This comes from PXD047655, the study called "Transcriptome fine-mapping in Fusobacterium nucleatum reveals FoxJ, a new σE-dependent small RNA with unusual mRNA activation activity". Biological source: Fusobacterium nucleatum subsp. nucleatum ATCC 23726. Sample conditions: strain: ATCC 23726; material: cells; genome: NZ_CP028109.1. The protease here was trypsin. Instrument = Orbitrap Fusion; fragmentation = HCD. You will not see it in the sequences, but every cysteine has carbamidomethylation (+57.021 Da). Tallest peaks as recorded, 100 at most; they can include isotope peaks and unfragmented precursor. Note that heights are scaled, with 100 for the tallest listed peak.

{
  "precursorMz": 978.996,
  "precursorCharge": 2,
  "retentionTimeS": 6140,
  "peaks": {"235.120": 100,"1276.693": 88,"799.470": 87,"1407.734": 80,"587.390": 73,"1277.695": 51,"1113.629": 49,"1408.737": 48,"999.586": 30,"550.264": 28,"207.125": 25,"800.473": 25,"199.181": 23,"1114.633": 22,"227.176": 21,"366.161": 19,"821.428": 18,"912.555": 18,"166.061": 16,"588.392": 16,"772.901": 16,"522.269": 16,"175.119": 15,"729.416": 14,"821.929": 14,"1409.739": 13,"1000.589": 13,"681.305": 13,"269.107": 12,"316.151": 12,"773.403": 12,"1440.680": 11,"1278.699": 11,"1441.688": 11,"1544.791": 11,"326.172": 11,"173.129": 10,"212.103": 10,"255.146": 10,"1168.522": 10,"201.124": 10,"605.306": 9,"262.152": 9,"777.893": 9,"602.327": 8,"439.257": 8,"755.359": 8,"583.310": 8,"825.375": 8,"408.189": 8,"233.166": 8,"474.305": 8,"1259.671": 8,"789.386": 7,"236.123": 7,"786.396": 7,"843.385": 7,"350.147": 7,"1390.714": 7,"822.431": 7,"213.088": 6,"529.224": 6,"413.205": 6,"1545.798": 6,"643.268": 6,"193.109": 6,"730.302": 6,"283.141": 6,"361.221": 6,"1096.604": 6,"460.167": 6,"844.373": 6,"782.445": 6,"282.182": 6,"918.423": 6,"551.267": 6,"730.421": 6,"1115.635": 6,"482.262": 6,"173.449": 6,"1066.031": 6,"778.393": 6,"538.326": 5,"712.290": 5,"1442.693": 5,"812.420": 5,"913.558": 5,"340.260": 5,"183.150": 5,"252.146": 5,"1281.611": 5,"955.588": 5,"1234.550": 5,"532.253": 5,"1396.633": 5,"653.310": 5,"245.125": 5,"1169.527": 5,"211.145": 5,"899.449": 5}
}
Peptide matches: {"SLDPHMYNSIPDLLVSR": "99%"}
Elemental formula: C86H137N23O27S
Calculated monoisotopic mass: 1955.9775 Da
Intensity explained: 81%
Bond coverage: 14 of 16
Source protein: ABC transporter, substrate-binding protein, family 5 (HMPREF0397_0075, D5RA40)
Precursor neutral mass: 1955.977 Da
Annotation:
| m/z | ion |
|---|---|
| 173.129 | a2+ |
| 175.119 | y1+ |
| 183.150 | internal IP-CO |
| 199.181 | internal LL-CO |
| 201.124 | b2+ |
| 207.125 | internal PH-CO |
| 211.145 | internal IP |
| 213.088 | internal DP |
| 227.176 | internal LL |
| 235.120 | internal PH |
| 236.123 | internal PH iso1 |
| 245.125 | y2-NH3+ |
| 262.152 | y2+ |
| 269.107 | internal HM |
| 316.151 | b3+ |
| 326.172 | internal LDP |
| 350.147 | internal DPH |
| 361.221 | y3+ |
| 366.161 | internal PHM |
| 413.205 | b4+ |
| 439.257 | internal IPDL |
| 474.305 | y4+ |
| 522.269 | a5+ |
| 529.224 | internal PHMY |
| 532.253 | b5-H2O+ |
| 538.326 | internal PDLLV |
| 550.264 | b5+ |
| 551.267 | b5+ iso1 |
| 587.390 | y5+ |
| 588.392 | y5+ iso1 |
| 643.268 | internal PHMYN |
| 653.310 | a6+ |
| 681.305 | b6+ |
| 730.302 | internal PHMYNS |
| 772.901 | y13++ |
| 773.403 | y13++ iso1 |
| 782.445 | y7-NH3+ |
| 799.470 | y7+ |
| 800.473 | y7+ iso1 |
| 812.420 | y14-H2O++ |
| 821.428 | y14++ |
| 821.929 | y14++ iso1 |
| 822.431 | y14++ iso2 |
| 844.373 | b7+ |
| 912.555 | y8+ |
| 913.558 | y8+ iso1 |
| 999.586 | y9+ |
| 1000.589 | y9+ iso1 |
| 1096.604 | y10-NH3+ |
| 1113.629 | y10+ |
| 1114.633 | y10+ iso1 |
| 1115.635 | y10+ iso2 |
| 1259.671 | y11-NH3+ |
| 1276.693 | y11+ |
| 1277.695 | y11+ iso1 |
| 1278.699 | y11+ iso2 |
| 1390.714 | y12-NH3+ |
| 1407.734 | y12+ |
| 1408.737 | y12+ iso1 |
| 1409.739 | y12+ iso2 |
| 1544.791 | y13+ |
| 1545.798 | y13+ iso1 |